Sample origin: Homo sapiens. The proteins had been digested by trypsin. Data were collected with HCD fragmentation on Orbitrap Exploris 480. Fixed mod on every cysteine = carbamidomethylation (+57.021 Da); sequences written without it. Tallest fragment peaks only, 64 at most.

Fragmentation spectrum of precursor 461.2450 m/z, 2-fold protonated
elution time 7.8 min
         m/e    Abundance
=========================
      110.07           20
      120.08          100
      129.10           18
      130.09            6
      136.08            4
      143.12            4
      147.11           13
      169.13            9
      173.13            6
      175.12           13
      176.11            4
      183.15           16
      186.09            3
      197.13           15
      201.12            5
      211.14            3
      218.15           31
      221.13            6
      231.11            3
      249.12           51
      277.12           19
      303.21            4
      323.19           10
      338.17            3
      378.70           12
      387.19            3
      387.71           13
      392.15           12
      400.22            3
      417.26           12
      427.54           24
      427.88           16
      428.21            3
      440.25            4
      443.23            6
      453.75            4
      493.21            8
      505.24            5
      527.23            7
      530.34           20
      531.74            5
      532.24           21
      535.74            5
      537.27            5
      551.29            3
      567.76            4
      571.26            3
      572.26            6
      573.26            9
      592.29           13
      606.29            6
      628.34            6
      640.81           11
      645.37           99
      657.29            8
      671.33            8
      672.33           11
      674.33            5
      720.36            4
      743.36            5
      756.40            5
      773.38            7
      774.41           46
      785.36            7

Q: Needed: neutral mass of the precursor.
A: Subtract 1.00728 from the m/z and multiply the result by 2: 920.475 Da.

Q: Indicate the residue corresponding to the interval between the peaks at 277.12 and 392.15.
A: The difference is 115.03, which corresponds to aspartate (D), residue mass 115.03.

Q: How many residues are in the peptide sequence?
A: Length: 7 residues.

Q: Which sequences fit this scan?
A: FEDLNKR
Conf.: secure
Not ruled out: nothing close

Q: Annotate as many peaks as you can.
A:
120.08  immonium F
175.12  y1
249.12  a2
277.12  b2
303.21  y2
323.19  y5 2+
378.70  y6-H2O 2+
387.71  y6 2+
392.15  b3
417.26  y3
530.34  y4
628.34  y5-NH3
645.37  y5
756.40  y6-H2O
774.41  y6